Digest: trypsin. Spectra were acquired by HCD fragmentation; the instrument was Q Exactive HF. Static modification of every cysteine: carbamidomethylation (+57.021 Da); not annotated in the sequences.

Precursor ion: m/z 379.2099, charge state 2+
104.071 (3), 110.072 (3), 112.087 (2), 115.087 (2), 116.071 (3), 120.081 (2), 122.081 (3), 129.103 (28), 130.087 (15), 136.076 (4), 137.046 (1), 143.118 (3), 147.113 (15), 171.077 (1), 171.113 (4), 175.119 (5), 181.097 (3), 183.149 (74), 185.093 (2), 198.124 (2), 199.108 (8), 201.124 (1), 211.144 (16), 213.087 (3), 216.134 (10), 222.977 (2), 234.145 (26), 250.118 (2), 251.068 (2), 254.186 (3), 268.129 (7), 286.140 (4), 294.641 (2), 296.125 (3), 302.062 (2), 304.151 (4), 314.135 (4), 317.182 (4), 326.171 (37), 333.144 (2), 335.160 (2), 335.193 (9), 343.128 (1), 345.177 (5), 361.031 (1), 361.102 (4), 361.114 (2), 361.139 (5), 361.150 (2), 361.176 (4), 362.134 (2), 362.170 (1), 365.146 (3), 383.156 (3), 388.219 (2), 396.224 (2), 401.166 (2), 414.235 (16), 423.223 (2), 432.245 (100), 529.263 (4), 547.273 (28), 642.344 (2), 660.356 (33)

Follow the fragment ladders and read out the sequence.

Precursor: m/z 379.2099; charge: 2+; neutral mass: 756.405 Da.

y series, reading in from the C-terminus, initial value water plus a proton (19.018):
y1 147.113: +128.095 = K
y2 234.145: +87.032 = S
y3 335.193: +101.048 = T
y4 432.245: +97.052 = P
y5 547.273: +115.028 = D
y6 660.356: +113.083 = L/I
Difference between MH+ and the last y ion: 97.06 = P

b series from the N-terminal end, starting value H+ (1.007):
b2 211.144: +210.137 = tentatively L/I + P, order unknown
b3 326.171: +115.027 = D
b4 423.223: +97.052 = P
Taking water and the last b ion from MH+ leaves 316.18 = a gap that this step does not resolve

PLDPTSK is the matched peptide, and its calculated mass is 756.402 Da. Caveat: nothing in these steps tells L from I.

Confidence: 0.99
Peak labels:
* 432.245 = y4
* 183.149 = a2
* 326.171 = b3
* 660.356 = y6
* 129.103 = y1-H2O
* 547.273 = y5
* 234.145 = y2
* 414.235 = y4-H2O
* 211.144 = b2
* 130.087 = y1-NH3
* 147.113 = y1
* 216.134 = y2-H2O
* 335.193 = y3
* 199.108 = PT internal
* 268.129 = PTS-H2O internal
* 171.113 = PT-CO internal
* 314.135 = DPT internal
* 317.182 = y3-H2O
* 529.263 = y5-H2O
* 286.140 = PTS internal
* 213.087 = DP internal
* 181.097 = PT-H2O internal
* 296.125 = DPT-H2O internal
* 401.166 = DPTS internal
* 185.093 = DP-CO internal
* 423.223 = b4
* 642.344 = y6-H2O